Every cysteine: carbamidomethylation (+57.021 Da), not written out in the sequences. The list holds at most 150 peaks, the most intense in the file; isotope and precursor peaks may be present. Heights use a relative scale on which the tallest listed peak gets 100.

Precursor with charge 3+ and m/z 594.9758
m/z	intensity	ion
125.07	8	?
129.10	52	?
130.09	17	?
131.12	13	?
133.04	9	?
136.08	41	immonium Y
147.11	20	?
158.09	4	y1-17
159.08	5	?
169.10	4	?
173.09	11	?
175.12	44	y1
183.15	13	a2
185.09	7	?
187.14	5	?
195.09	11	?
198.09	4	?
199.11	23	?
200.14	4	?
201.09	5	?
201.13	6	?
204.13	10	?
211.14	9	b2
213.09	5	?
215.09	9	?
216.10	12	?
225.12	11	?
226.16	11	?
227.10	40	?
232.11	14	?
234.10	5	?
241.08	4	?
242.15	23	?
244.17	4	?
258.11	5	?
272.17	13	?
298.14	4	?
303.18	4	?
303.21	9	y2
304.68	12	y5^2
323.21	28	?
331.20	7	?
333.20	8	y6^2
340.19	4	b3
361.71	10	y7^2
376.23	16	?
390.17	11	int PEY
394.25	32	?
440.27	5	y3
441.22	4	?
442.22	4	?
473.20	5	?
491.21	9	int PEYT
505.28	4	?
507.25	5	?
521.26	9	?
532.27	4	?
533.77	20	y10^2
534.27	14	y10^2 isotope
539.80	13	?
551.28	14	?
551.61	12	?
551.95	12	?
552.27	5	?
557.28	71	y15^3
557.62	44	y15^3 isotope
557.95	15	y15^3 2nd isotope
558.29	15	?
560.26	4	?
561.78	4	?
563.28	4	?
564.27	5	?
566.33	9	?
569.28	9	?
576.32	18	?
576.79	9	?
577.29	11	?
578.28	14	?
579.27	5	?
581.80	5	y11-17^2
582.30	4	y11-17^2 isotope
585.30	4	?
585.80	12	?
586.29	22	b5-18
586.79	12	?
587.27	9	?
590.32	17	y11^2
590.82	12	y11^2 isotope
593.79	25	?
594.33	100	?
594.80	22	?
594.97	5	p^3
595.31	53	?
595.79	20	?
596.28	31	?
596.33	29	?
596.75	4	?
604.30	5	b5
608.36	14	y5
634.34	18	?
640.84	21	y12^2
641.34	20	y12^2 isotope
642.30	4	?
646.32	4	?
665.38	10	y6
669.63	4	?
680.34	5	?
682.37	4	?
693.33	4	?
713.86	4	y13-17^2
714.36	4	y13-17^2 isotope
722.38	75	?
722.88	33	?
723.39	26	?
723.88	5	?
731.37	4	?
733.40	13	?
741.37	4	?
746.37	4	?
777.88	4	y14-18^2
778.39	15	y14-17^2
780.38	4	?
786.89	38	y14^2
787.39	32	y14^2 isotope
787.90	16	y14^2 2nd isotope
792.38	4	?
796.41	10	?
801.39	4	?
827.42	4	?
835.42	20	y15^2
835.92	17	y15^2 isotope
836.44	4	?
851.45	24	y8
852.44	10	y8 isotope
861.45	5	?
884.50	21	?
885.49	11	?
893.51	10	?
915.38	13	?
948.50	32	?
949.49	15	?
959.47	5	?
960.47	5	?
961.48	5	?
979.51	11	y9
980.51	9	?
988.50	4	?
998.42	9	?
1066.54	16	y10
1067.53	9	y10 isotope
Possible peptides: {"LPEYTLSQEGGPAHKR": "very high"}
Modifications: none; Formula: C78H123N23O25; Calculated monoisotopic mass: 1781.9060 Da; Mass error: -0.3 ppm; Bonds covered: 14 of 15; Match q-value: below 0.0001; Observed mass: 1781.906 Da; Stretches of unproven order: P12-A13

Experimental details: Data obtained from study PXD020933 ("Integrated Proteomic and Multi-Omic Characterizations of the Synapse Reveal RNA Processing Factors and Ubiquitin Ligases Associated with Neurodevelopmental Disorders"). The study's record names Homo sapiens and Mus musculus. Digestion was done with trypsin. The instrument was Q Exactive, and the fragmentation method was HCD.